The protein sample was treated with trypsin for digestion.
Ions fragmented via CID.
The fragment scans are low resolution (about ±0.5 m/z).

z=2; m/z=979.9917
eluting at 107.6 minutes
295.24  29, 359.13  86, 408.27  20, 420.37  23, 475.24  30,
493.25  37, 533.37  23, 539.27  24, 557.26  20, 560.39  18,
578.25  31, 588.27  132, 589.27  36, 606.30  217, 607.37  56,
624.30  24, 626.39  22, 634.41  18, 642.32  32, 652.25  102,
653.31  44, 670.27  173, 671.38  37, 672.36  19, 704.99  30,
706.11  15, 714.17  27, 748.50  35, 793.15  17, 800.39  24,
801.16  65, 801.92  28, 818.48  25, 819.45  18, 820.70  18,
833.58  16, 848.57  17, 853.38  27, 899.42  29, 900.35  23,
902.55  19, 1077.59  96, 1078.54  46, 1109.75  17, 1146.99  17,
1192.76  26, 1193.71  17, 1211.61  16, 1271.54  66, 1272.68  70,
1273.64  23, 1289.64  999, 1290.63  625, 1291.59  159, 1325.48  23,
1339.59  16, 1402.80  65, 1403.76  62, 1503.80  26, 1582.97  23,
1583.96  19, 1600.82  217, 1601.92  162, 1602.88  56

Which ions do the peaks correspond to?
* 420.37 = y4
* 533.37 = y5 +L
* 634.41 = y6 +T
* 748.50 = y7 +N
* 1077.59 = y10 +VTE
* 1289.64 = y12 +PD
* 1402.80 = y13 +L
* 1503.80 = y14 +T
* 1600.82 = y15 +P
* 801.16 = y15 2+
* 359.13 = b4
* 557.26 = b6 +PT
* 670.27 = b7 +L
* 1211.61 = b12
* 1325.48 = b13 +N
* 1272.68 = y12-NH3
* 1582.97 = y15-H2O
* 652.25 = b7-H2O
* 642.32 = a7
* 588.27 = y11-H2O 2+ or y11-NH3 2+
* 671.38 = b7 isotope
* 1078.54 = y10 isotope
* 1273.64 = y12-NH3 isotope
* 1290.63 = y12 isotope
* 1403.76 = y13 isotope
* 1583.96 = y15-H2O isotope
* 1601.92 = y15 isotope

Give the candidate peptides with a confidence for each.
* PGGM(+15.99)PTLPDVTENTLTATK	95%

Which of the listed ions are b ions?
b4, b6, b7, b12 and b13.